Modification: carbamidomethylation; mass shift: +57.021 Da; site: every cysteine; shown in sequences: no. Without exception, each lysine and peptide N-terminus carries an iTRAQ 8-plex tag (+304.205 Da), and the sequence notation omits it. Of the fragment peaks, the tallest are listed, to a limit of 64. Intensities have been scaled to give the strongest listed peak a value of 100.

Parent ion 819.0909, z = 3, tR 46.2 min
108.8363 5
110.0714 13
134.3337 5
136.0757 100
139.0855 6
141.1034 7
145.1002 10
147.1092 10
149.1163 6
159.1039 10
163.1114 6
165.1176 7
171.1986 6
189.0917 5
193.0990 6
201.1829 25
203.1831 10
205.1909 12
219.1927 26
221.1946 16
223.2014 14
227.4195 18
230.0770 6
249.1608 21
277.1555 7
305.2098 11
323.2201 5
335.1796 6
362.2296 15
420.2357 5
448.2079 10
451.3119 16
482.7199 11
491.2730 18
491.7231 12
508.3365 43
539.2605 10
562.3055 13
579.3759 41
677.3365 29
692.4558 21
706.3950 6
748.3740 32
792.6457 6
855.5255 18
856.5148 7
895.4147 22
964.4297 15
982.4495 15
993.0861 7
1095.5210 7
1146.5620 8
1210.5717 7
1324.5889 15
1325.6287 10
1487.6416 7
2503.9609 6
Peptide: GEADAM[Oxidation]SLDGGYLYIAGK (firm)
PTMs: oxidation on M6
Molecular formula: C94[13C]14H171N25[15N]2O35S
Explained intensity: 56%
Observed mass: 2454.251 Da
Order not shown by the fragments: none
Annotated peaks:
* 451.3119 = y1
* 508.3365 = y2
* 579.3759 = y3
* 692.4558 = y4
* 855.5255 = y5
* 362.2296 = b1
* 491.2730 = b2
* 562.3055 = b3
* 677.3365 = b4
* 748.3740 = b5
* 895.4147 = b6
* 982.4495 = b7
* 1095.5210 = b8
* 1210.5717 = b9
* 1324.5889 = b11
* 1487.6416 = b12
* 964.4297 = b7-H2O
* 230.0770 = int DGG
* 136.0757 = imm(Y)
* 305.2098 = tag ion

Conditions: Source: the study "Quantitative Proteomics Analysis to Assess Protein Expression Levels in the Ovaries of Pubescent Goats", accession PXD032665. The sample derives from Capra hircus. The sample: strain: Anhui white goat; material: ovary; itraq mix: prepubertal and pubertal ovaries. The protein sample was treated with trypsin for digestion. Acquired on Q Exactive HF.